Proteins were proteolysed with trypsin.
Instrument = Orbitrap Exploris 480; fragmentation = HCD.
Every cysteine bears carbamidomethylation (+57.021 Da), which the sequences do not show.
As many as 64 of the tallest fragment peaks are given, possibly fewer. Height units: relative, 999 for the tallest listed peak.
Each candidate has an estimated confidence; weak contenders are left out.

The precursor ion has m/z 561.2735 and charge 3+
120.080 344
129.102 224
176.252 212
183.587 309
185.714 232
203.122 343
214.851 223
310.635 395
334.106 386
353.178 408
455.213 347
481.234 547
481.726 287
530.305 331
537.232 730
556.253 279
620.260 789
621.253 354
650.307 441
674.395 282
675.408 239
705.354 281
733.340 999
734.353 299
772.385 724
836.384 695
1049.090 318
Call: MVHHDIIDAIENM[Oxidation]K (prob. 90%)
Modified residues: oxidation on M13
Formula: C71H116N20O23S2
Calculated mass: 1680.7964 Da
Precursor mass error: +1.4 ppm
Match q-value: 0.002
Precursor neutral mass: 1680.799 Da
Peaks accounted for:
mz,ion
129.102,y(1)-H2O
203.122,a(2)
310.635,b(5)++
481.234,b(8)++
537.232,y(4)
620.260,b(5)
650.307,y(5)
705.354,a(6)
733.340,b(6)
772.385,y(7)-CH4SO
836.384,y(7)